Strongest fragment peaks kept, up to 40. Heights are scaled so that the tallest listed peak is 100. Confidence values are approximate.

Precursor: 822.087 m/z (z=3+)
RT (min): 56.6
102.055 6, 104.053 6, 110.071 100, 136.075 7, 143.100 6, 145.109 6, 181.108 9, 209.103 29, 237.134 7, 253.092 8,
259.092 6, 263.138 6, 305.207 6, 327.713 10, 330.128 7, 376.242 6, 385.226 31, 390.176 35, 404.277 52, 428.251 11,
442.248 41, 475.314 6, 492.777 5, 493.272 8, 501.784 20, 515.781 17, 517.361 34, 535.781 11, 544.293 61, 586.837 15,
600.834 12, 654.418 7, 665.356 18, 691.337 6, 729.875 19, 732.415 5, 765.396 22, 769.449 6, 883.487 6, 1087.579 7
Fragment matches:
ion	m/z
y3 +HAY	390.176
y6 +TTV	691.337
b1 +(itraq8)-V	404.277
b2 +I	517.361
b3 +H	654.418
b3++	327.713
b4 +D	769.449
b4++	385.226
b5 +N	883.487
b5++	442.248
b6++ +F	515.781
b7 +G	1087.579
b7++	544.293
b8++ +I	600.834
b9++ +E	665.356
b10++ +E	729.875
b11++ +A	765.396
b7-NH3++	535.781
int(HA-CO)	181.108
int(HA)	209.103
int(VH)	237.134
int(HD)	253.092
int(EE)	259.092
int(EEA)	330.128
imm(E)	102.055
imm(M)	104.053
imm(H)	110.071
imm(Y)	136.075
Proposed sequence: (itraq8)-VIHDNFGIEEALMTTVHAY (confidence 0.99)
PTMs: an iTRAQ 8-plex tag on the N-terminus | Molecular formula: C104[13C]7H170N27[15N]O33S | Share of listed intensity explained: 85% | Cleavage: one end was not made by the enzyme

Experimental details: This one is from Ctenopharyngodon idella. Protease for the digest: trypsin. Spectra from Q Exactive.